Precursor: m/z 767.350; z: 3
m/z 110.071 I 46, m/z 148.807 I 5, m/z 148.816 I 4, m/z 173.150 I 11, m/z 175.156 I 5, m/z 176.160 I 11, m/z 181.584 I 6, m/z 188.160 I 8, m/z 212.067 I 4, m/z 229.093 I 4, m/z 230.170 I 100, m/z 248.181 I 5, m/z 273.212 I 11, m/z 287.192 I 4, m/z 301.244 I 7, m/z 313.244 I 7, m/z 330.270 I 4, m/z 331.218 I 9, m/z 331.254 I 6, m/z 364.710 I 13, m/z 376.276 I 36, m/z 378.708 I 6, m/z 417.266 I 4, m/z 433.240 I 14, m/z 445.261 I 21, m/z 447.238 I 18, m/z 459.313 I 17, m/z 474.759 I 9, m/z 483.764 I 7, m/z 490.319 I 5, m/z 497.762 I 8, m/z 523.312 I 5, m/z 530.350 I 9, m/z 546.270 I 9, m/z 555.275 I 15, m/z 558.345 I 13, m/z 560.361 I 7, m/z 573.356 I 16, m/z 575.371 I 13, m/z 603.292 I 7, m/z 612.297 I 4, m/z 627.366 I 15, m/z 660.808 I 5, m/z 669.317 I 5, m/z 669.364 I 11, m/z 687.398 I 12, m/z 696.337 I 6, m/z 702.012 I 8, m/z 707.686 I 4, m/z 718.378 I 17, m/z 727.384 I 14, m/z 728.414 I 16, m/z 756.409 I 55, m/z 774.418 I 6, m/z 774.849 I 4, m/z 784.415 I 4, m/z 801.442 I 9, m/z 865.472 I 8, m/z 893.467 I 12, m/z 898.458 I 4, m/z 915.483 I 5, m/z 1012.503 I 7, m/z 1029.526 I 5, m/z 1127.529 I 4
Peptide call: (+229.16)-TNIS(+79.97)EHTDNNNNNM(+15.99)K(+229.16) - very strong, 98%
Chemical formula: C83[13C]8H149N26[15N]2O37PS
Calculated monoisotopic mass: 2299.0306 Da
Intensity explained: 58%
Organism: Plasmodium falciparum
Observed mass: 2299.028 Da
Residues the ladder does not order: S4-N13
Assignments:
Imm-H 110.071
whole tag 230.170
b1 331.218
y1 376.276
a2 417.266
b2 445.261
b6-H3PO4++ 447.238
y2-CH4SO 459.313
b7-H3PO4++ 497.762
y2 523.312
a3 530.350
b8-H3PO4++ 555.275
b3 558.345
y3-CH4SO 573.356
b9-H3PO4++ 612.297
b4-H3PO4 627.366
b10-H3PO4++ 669.317
y4-CH4SO 687.398
b5-H3PO4 756.409
y5-CH4SO 801.442
b6-H3PO4 893.467
y6-CH4SO 915.483
y7-CH4SO 1029.526

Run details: The sample material stems from Plasmodium falciparum 3D7. Sample conditions: strain: 3D7 DiCre PP7-HA:loxP; material: schizonts (saponin-lysed parasite pellet); medium: RPMI 1640 with Albumax II in human erythrocytes; extract: SMOAC phosphopeptide enrichment, basic reversed-phase fractionation; tmt channels: vehicle (DMSO) vs rapamycin-induced PP7 disruption, 5 each; fraction: fraction 4. Peptides were produced with trypsin as the protease. Acquisition: HCD on Orbitrap Eclipse.